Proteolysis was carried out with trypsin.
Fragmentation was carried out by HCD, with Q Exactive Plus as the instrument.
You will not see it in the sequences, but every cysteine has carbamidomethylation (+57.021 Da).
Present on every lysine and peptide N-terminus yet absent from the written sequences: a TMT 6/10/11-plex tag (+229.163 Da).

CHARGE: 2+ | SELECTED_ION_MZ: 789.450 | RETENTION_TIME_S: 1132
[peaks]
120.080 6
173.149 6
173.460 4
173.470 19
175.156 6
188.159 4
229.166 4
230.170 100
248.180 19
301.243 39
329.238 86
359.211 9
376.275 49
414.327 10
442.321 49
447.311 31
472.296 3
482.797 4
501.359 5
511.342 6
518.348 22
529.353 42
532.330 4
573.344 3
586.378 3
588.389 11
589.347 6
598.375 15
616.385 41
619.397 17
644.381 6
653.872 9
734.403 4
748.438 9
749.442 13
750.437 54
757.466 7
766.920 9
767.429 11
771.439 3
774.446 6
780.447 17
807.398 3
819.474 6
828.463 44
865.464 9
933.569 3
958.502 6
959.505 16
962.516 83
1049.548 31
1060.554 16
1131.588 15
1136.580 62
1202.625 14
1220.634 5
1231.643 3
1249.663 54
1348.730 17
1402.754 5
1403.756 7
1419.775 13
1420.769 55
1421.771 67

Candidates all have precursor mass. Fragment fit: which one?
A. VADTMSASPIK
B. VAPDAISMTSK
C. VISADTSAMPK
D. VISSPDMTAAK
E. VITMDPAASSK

Answer: D

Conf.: 99%
Explained peaks: y1 376.275; y2 447.311; y3 518.348; y4 619.397; y5 750.437; y6 865.464; y7 962.516; y8 1049.548; y9 1136.580; y10 1249.663; b1 329.238; b2 442.321; b3 529.353; b4 616.385; b6 828.463; b7 959.505; b8 1060.554; b9 1131.588; b10 1202.625; y10-H2O 1231.643; b3-H2O 511.342; b4-H2O 598.375; a1 301.243; a2 414.327; a3 501.359; a4 588.389; precursor-H2O 2+ 780.447; cleaved tag 230.170